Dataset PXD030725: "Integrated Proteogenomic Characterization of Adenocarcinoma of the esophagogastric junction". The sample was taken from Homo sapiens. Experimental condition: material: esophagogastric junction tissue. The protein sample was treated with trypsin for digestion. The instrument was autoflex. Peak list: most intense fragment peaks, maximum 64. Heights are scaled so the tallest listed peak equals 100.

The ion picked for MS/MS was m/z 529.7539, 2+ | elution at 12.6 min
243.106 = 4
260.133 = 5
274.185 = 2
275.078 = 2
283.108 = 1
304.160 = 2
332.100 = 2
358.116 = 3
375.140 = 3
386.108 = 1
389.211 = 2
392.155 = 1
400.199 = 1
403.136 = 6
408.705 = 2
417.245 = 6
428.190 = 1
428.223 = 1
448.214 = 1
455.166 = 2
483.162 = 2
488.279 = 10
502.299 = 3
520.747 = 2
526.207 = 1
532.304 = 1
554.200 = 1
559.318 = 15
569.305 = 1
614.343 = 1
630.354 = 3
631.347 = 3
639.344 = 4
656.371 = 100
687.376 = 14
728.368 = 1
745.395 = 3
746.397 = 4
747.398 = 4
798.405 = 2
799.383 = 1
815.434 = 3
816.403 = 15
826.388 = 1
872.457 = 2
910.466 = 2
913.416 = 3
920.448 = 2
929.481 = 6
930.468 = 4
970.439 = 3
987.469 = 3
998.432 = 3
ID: AGNC[Carbamidomethyl]PAALER (0.99)
PTMs: carbamidomethylation on C4; Chemical formula: C42H71N15O15S; Mass error: -4.0 ppm; Backbone bonds with an ion: 7 of 9; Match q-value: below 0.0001; Measured neutral mass: 1057.493 Da; Residues the ladder does not order: G2-N3, E9-R10
Ions assigned: {"b3": 243.106, "int. NC[Carbamidomethyl]": 275.078, "y2": 304.160, "int. GNC[Carbamidomethyl]": 332.100, "b4-NH3": 386.108, "b4": 403.136, "y7(2+)": 408.705, "y3": 417.245, "b5-NH3": 483.162, "y4": 488.279, "prec-H2O(2+)": 520.747, "b6-NH3": 554.200, "y5": 559.318, "y6-NH3": 639.344, "y6": 656.371, "y7-H2O": 798.405, "y7-NH3": 799.383, "y7": 816.403, "y8-NH3": 913.416, "y9-NH3": 970.439, "y9": 987.469}
Likely co-fragmented peptide: GAGGQGQLDVR (2+, m/z 529.27): y2 274.185, y3 389.211, b6 428.190, y4 502.299, y5 630.354, y6 687.376, y7 815.434, y8 872.457, y9 929.481